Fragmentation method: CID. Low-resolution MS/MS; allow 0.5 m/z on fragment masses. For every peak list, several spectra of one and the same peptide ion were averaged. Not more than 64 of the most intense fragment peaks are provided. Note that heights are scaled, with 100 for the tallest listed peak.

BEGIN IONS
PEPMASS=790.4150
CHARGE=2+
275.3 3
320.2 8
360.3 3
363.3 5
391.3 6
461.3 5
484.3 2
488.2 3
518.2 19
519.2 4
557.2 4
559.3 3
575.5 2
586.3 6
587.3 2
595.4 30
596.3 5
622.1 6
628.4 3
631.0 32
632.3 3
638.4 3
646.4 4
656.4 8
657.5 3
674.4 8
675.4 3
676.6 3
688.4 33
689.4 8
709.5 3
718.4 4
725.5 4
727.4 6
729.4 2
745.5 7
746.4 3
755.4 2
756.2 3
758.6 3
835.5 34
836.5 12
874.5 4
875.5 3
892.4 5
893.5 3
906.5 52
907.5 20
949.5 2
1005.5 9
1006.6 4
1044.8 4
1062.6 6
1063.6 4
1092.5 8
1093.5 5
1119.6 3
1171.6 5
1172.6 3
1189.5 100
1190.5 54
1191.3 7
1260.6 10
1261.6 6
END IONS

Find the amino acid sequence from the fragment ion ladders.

For precursor m/z 790.4150 and charge 2+: neutral mass 1578.815 Da.

y ions: C-terminus first, starting mass water plus a proton (19.018):
y(n) 360.3: +341.3 = an unassigned stretch
y(n) 461.3: +101.0 = T
y(n) 518.2: +56.9 = G
y(n) 688.4: +170.2 = a gap consistent with A + V, or G + L/I
y(n) 835.5: +147.1 = F
y(n) 906.5: +71.0 = A
y(n) 1005.5: +99.0 = V
y(n) 1092.5: +87.0 = S
y(n) 1189.5: +97.0 = P
y(n) 1260.6: +71.1 = A
How far from the last y ion to MH+? 319.2 = a gap consistent with R + Y

The b-ion series, read from the N-terminus, with a start of 1.007 (one proton):
b(n) 320.2: +319.2 = a gap consistent with R + Y
b(n) 391.3: +71.1 = A
b(n) 488.2: +96.9 = P
b(n) 575.5: +87.3 = S
b(n) 674.4: +98.9 = V
b(n) 745.5: +71.1 = A
b(n) 892.4: +146.9 = F
b(n) 949.5: +57.1 = G
b(n) 1062.6: +113.1 = L/I
b(n) 1119.6: +57.0 = G

Result: [319.2]APSVAFGLGT[341.3], incomplete where a mass is shown. Each L may be isoleucine.

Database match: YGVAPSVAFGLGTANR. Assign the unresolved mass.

Gap 319.2 -> YGV (319.153)
Gap 341.3 -> ANR (341.181)
Its calculated mass is 1578.815 Da, and the precursor gives 1578.815.

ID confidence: secure
Peak assignments:
320.2	b(3)
360.3	y(3)
363.3	a(4)
391.3	b(4)
461.3	y(4)
488.2	b(5)
518.2	y(5)
519.2	y(5) iso1
557.2	b(6)-18
575.5	b(6)
595.4	y(12)^2
631.0	y(13)^2
646.4	a(7)
656.4	b(7)-18
657.5	b(7)-18 iso1
674.4	b(7)
675.4	b(7) iso1
688.4	y(7)
689.4	y(7) iso1
727.4	b(8)-18
745.5	b(8)
746.4	b(8) iso1
835.5	y(8)
836.5	y(8) iso1
874.5	b(9)-18
875.5	b(9)-18 iso1
892.4	b(9)
893.5	b(9) iso1
906.5	y(9)
907.5	y(9) iso1
949.5	b(10)
1005.5	y(10)
1006.6	y(10) iso1
1062.6	b(11)
1063.6	b(11) iso1
1092.5	y(11)
1093.5	y(11) iso1
1119.6	b(12)
1171.6	y(12)-18
1189.5	y(12)
1190.5	y(12) iso1
1260.6	y(13)
1261.6	y(13) iso1